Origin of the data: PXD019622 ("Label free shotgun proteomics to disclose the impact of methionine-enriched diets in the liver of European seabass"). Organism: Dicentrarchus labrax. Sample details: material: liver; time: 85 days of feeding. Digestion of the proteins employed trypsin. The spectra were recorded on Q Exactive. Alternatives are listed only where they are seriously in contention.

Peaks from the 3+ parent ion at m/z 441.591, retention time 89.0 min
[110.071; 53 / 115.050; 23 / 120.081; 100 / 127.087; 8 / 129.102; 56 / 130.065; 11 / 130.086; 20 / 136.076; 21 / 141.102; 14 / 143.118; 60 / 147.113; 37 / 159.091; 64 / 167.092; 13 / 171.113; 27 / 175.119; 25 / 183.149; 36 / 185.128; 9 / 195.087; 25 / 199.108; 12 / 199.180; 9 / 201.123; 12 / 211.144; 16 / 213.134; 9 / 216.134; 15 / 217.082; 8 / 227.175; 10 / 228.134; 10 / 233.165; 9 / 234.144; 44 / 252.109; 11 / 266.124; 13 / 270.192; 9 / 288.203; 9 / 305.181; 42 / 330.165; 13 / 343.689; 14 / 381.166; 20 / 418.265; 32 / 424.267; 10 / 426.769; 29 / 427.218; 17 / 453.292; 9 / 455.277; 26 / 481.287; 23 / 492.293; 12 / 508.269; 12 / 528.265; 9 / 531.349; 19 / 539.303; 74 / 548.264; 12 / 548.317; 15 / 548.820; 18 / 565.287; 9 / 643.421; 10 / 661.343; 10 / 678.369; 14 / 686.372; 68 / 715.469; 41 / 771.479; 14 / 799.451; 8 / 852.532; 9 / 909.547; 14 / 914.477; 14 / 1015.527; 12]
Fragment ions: {"y1": 147.113, "y2": 234.144, "y3": 305.181, "y4": 418.265, "y5": 531.349, "y7": 715.469, "y8": 852.532, "y8^2": 426.769, "y9": 909.547, "y9^2": 455.277, "y10^2": 548.317, "b2": 115.050, "b3": 228.134, "y1-18": 129.102, "y1-17": 130.086, "y2-18": 216.134, "y4-17^2": 201.123, "int GL-28": 143.118, "int GH-28": 167.092, "int GL": 171.113, "int AL": 185.128, "int GH": 195.087, "int LL-28": 199.180, "int LL": 227.175, "int GHA": 266.124, "int WGH": 381.166, "Imm-H": 110.071, "Imm-W": 159.091, "y10^2 iso1": 548.820}
Shortlist:
#1 GGLWGHALLLASK - secure, 99%
PTMs: none | Molecular formula: C62H99N17O15 | Matched intensity: 54% | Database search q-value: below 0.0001 | Species: Dicentrarchus labrax | Order not fixed by the main ion series: A7-L8